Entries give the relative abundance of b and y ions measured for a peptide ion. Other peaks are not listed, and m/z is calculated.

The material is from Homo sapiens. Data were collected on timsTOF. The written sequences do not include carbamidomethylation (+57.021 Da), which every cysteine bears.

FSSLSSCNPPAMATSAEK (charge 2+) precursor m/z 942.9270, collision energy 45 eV
> 522.256 (I=56) "b5"
> 883.361 (I=53) "b8"
> 905.440 (I=58) "y9"
> 1002.492 (I=44) "y10"
> 1116.535 (I=25) "y11"
> 1276.566 (I=100) "y12"
> 1279.545 (I=52) "b12"

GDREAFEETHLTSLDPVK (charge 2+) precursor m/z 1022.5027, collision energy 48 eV
> 343.234 (I=100) "y3"
> 458.199 (I=57) "b4"
> 658.377 (I=32) "y6"
> 676.305 (I=46) "b6"
> 759.425 (I=50) "y7"
> 805.348 (I=51) "b7"
> 1035.438 (I=42) "b9"
> 1172.497 (I=98) "b10"

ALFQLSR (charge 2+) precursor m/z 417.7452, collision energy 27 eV
> 262.151 (I=21) "y2"
> 332.197 (I=18) "b3"
> 375.235 (I=20) "y3"
> 460.255 (I=30) "b4"
> 503.294 (I=18) "y4"
> 650.362 (I=100) "y5"
> 763.446 (I=17) "y6"

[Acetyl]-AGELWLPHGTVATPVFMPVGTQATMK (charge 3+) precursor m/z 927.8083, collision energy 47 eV
> 340.176 (I=76) "y6^2"
> 379.201 (I=63) "y3"
> 450.238 (I=49) "y4"
> 466.747 (I=99) "y9^2"
> 502.253 (I=49) "b9^2"
> 532.267 (I=36) "y10^2"
> 552.777 (I=100) "b10^2"
> 578.297 (I=61) "y5"
> 602.311 (I=47) "b11^2"
> 679.344 (I=49) "y6"
> 688.354 (I=87) "b13^2"
> 703.862 (I=54) "y13^2"
> 736.366 (I=33) "y7"
> 736.880 (I=39) "b14^2"
> 786.414 (I=59) "b15^2"
> 809.419 (I=24) "b7"
> 835.434 (I=60) "y8"
> 925.469 (I=62) "b17^2"
> 932.487 (I=58) "y9"
> 1003.500 (I=6) "b9"
> 1063.527 (I=69) "y10"
> 1092.071 (I=36) "y21^2"
> 1102.564 (I=30) "b21^2"
> 1104.547 (I=51) "b10"
> 1210.596 (I=70) "y11"
> 1309.664 (I=47) "y12"

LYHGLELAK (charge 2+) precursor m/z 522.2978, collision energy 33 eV
> 218.150 (I=36) "y2"
> 331.234 (I=52) "y3"
> 414.214 (I=76) "b3"
> 460.277 (I=61) "y4"
> 471.235 (I=33) "b4"
> 573.361 (I=6) "y5"
> 584.319 (I=64) "b5"
> 630.382 (I=100) "y6"
> 713.362 (I=56) "b6"
> 767.441 (I=76) "y7"
> 826.446 (I=28) "b7"
> 897.483 (I=29) "b8"
> 930.504 (I=78) "y8"

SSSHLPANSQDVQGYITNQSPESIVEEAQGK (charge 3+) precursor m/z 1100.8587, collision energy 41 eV
> 403.230 (I=100) "y4"
> 532.273 (I=55) "y5"
> 786.358 (I=77) "b15^2"
> 975.476 (I=74) "y18^2"
> 1057.990 (I=33) "b20^2"
> 1089.542 (I=96) "y10"
> 1106.517 (I=83) "b21^2"
> 1186.595 (I=61) "y11"
> 1223.565 (I=39) "b12"
> 1273.627 (I=28) "y12"
> 1395.165 (I=87) "y26^2"
> 1449.673 (I=67) "b27^2"

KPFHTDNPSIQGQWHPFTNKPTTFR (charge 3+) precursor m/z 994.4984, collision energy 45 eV
> 510.282 (I=83) "b4"
> 604.825 (I=77) "y10^2"
> 673.354 (I=63) "y11^2"
> 840.400 (I=29) "b7"
> 937.453 (I=100) "b8"
> 964.521 (I=61) "y8"
> 1009.487 (I=31) "b17^2"
> 1071.548 (I=42) "y18^2"
> 1128.569 (I=42) "y19^2"
> 1186.083 (I=64) "y20^2"
> 1208.642 (I=34) "y10"
> 1265.627 (I=27) "b11"
> 1322.649 (I=50) "b12"

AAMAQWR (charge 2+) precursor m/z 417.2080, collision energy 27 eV
> 361.198 (I=49) "y2"
> 489.257 (I=100) "y3"
> 560.294 (I=43) "y4"
> 691.334 (I=84) "y5"
> 762.372 (I=11) "y6"

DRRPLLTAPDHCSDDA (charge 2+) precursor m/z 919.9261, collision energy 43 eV
> 567.172 (I=46) "y5"
> 704.230 (I=47) "y6"
> 916.310 (I=44) "y8"
> 1088.395 (I=36) "y10"
> 1135.622 (I=100) "b10"

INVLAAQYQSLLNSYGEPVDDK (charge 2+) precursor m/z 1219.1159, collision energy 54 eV
> 327.203 (I=21) "b3"
> 377.167 (I=35) "y3"
> 440.287 (I=46) "b4"
> 476.235 (I=78) "y4"
> 511.324 (I=40) "b5"
> 573.288 (I=100) "y5"
> 582.361 (I=53) "b6"
> 702.330 (I=12) "y6"
> 710.420 (I=64) "b7"
> 759.352 (I=60) "y7"
> 873.483 (I=32) "b8"
> 922.415 (I=23) "y8"
> 1001.541 (I=19) "b9"
> 1009.447 (I=14) "y9"
> 1088.573 (I=28) "b10"
> 1123.490 (I=23) "y10"
> 1201.658 (I=31) "b11"
> 1236.574 (I=48) "y11"
> 1314.742 (I=28) "b12"
> 1436.690 (I=56) "y13"
> 1564.749 (I=30) "y14"

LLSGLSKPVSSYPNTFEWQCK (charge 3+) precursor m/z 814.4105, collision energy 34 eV
> 227.175 (I=53) "b2"
> 307.143 (I=32) "y2"
> 435.202 (I=34) "y3"
> 484.313 (I=49) "b5"
> 605.271 (I=55) "y9^2"
> 616.848 (I=54) "b12^2"
> 621.281 (I=88) "y4"
> 686.803 (I=100) "y10^2"
> 750.324 (I=34) "y5"
> 772.920 (I=92) "b15^2"
> 895.561 (I=18) "b9"
> 897.392 (I=21) "y6"
> 982.593 (I=55) "b10"
> 998.440 (I=18) "y7"
> 1064.512 (I=37) "y18^2"
> 1069.625 (I=21) "b11"
> 1108.028 (I=41) "y19^2"
> 1112.483 (I=13) "y8"
> 1209.536 (I=41) "y9"

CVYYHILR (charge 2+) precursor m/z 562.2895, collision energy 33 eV
> 260.106 (I=68) "b2"
> 288.203 (I=87) "y2"
> 423.170 (I=22) "b3"
> 538.346 (I=92) "y4"
> 701.409 (I=51) "y5"
> 836.376 (I=54) "b6"
> 864.473 (I=100) "y6"
> 963.541 (I=98) "y7"

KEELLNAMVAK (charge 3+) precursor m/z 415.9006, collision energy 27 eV
> 218.150 (I=100) "y2"
> 317.218 (I=16) "y3"
> 387.187 (I=24) "b3"
> 448.259 (I=35) "y4"
> 500.271 (I=34) "b4"
> 519.296 (I=34) "y5"
> 613.356 (I=23) "b5"
> 633.339 (I=46) "y6"

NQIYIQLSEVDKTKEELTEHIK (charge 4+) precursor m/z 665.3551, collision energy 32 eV
> 243.109 (I=45) "b2"
> 397.256 (I=92) "y3"
> 526.298 (I=31) "y4"
> 614.333 (I=6) "y10^2"
> 627.346 (I=37) "y5"
> 632.340 (I=100) "b5"
> 760.399 (I=44) "b6"
> 785.428 (I=40) "y13^2"
> 849.949 (I=50) "y14^2"
> 869.473 (I=28) "y7"
> 893.465 (I=36) "y15^2"
> 950.007 (I=40) "y16^2"
> 1014.036 (I=47) "y17^2"
> 1355.753 (I=30) "y11"